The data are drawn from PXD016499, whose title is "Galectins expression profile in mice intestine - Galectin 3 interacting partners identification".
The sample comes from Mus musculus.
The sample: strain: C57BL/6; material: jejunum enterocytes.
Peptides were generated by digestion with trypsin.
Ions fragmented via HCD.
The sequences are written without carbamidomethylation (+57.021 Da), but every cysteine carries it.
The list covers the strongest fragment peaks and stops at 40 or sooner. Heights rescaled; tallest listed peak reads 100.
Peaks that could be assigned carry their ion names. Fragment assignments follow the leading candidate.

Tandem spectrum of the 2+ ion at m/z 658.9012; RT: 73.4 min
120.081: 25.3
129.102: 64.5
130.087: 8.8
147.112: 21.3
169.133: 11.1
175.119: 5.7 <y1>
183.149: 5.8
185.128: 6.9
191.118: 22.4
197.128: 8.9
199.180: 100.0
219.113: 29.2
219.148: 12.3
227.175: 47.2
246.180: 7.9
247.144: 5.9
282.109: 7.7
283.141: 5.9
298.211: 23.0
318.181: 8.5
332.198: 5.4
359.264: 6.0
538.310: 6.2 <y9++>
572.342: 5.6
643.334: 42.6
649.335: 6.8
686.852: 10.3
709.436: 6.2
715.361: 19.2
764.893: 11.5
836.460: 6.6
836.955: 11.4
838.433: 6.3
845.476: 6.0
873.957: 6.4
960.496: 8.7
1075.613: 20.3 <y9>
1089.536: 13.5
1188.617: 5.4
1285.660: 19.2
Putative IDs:
* IKPSLIVDYLR	0.60
* something unlisted	0.40